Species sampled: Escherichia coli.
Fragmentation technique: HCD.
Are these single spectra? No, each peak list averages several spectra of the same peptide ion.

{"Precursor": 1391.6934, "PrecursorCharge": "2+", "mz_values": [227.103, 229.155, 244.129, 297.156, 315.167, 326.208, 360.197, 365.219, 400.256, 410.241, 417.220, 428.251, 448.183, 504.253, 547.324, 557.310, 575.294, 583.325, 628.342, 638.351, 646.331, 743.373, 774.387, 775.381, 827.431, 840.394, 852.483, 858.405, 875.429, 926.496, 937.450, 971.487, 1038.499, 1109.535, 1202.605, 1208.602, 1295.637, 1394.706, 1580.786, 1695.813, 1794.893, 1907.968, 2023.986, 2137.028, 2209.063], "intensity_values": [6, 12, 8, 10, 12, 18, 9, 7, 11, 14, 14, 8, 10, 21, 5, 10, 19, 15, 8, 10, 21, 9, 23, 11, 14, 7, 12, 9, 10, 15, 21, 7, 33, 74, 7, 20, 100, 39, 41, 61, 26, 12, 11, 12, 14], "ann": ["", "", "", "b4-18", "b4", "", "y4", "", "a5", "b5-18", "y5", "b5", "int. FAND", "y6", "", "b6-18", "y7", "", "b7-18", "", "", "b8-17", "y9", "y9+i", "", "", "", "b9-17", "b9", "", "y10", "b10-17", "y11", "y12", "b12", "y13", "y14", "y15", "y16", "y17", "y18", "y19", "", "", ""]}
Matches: {"SLGGLFANDLVDWVSVATYQAASGGGAR": "99%"}
Calculated mass: 2781.3722 Da; Explained intensity: 77%; From protein: Aspartate-semialdehyde dehydrogenase (asd, P0A9Q9); Position in protein: 143-170; Organism: Escherichia coli; Order not shown by the fragments: S1-G4, F6-D9, Q20-A21, G25-R28